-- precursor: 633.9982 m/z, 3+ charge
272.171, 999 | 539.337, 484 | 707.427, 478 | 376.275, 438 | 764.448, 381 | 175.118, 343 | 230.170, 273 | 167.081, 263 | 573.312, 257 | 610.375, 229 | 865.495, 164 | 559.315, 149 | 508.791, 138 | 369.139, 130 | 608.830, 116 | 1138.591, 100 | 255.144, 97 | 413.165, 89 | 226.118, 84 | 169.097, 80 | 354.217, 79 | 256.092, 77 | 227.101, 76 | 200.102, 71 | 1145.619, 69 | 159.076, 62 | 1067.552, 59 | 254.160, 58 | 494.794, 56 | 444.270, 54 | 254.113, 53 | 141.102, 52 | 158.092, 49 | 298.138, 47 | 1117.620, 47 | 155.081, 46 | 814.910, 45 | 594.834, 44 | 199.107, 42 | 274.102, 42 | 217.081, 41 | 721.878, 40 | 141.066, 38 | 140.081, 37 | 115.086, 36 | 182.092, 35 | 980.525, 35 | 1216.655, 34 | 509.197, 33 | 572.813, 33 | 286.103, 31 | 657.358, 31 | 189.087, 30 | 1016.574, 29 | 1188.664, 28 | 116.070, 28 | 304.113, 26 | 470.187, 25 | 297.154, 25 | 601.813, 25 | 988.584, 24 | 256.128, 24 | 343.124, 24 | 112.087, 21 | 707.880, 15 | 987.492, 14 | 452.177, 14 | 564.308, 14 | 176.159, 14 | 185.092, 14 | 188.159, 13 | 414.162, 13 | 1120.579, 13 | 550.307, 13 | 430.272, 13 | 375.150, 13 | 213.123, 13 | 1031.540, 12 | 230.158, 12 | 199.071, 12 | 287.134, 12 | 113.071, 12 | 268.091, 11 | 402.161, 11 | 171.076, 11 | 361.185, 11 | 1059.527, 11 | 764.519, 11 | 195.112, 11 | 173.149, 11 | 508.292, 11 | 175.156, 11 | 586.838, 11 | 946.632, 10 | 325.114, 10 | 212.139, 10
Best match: [TMT6plex]-GK[TMT6plex]GGEEEAPEADPR, probability 99%
Modified residues: a TMT 6/10/11-plex tag on the N-terminus and a TMT 6/10/11-plex tag on K2 | Explained intensity: 38% | Bond coverage: 8 of 13 | Taxon: Chlamydomonas reinhardtii
Fragment annotation: 112.09 = Imm-R-NH3, 158.09 = y1-NH3+, 175.12 = y1+, 230.17 = tag ion, 254.16 = y2-H2O+, 255.14 = y2-NH3+, 272.17 = y2+, 298.14 = int. EAP, 413.17 = int. PEAD, 444.27 = b5++, 508.79 = b6++, 564.31 = b7-H2O++, 573.31 = b7++, 608.83 = b8++, 657.36 = b9++, 721.88 = b10++, 814.91 = b12++, 988.58 = a6+, 1016.57 = b6+, 1117.62 = a7+, 1145.62 = b7+, 1188.66 = a8+, 1216.66 = b8+

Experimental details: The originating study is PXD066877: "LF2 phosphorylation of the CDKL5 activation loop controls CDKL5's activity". Source organism: Chlamydomonas reinhardtii. Digestion was done with trypsin. Method used for fragmentation: HCD.